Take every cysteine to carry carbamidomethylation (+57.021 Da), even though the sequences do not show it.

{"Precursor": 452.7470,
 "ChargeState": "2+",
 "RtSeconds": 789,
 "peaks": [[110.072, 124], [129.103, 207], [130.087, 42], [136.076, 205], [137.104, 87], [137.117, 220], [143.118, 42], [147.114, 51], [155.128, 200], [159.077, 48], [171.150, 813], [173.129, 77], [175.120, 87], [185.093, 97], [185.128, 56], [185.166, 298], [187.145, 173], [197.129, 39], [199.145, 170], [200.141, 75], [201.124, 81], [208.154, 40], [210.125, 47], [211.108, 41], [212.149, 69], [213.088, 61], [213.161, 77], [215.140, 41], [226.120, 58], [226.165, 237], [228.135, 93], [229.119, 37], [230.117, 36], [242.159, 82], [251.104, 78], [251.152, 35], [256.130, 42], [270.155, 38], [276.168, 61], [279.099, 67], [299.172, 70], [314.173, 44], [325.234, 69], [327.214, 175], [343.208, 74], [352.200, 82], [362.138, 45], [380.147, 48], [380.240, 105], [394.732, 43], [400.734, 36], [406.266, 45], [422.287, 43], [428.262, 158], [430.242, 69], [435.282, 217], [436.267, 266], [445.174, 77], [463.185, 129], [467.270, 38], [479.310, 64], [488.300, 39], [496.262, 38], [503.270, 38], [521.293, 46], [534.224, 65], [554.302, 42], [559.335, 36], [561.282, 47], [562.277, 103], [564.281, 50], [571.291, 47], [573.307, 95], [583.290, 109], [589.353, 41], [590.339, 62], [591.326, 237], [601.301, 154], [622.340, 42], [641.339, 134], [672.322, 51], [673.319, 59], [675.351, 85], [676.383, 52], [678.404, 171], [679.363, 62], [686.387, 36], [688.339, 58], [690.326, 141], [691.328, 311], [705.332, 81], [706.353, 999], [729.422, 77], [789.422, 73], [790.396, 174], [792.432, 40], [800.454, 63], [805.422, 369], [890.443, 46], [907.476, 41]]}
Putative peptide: VVDYTTAK[Label:13C(6)15N(2)] [99%]
Chemical formula: C34[13C]6H65N7[15N]2O14
Precursor error: +0.2 ppm
Matched intensity: 37%
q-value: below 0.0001
Species: Homo sapiens
Precursor neutral mass: 903.479 Da
Order not shown by the fragments: none
Explained peaks: y1 (155.128) | y2 (226.165) | y3 (327.214) | y4 (428.262) | y5 (591.326) | y6 (706.353) | y7 (805.422) | b2 (199.145) | b3 (314.173) | y1-H2O (137.117) | y2-H2O (208.154) | y6-H2O (688.339) | a2 (171.150) | DYT-H2O internal (362.138) | DYT internal (380.147) | imm Y (136.076)

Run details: The sample analysed here came from Homo sapiens. Sample details: strain: PC-3; material: cells; extract: streptavidin pull-down of APEX-biotinylated proteins; silac mix: light empty-vector APEX control and heavy APEX-G3BP1. The protein sample was treated with trypsin for digestion. Instrument: Orbitrap Fusion Lumos (fragmentation by HCD).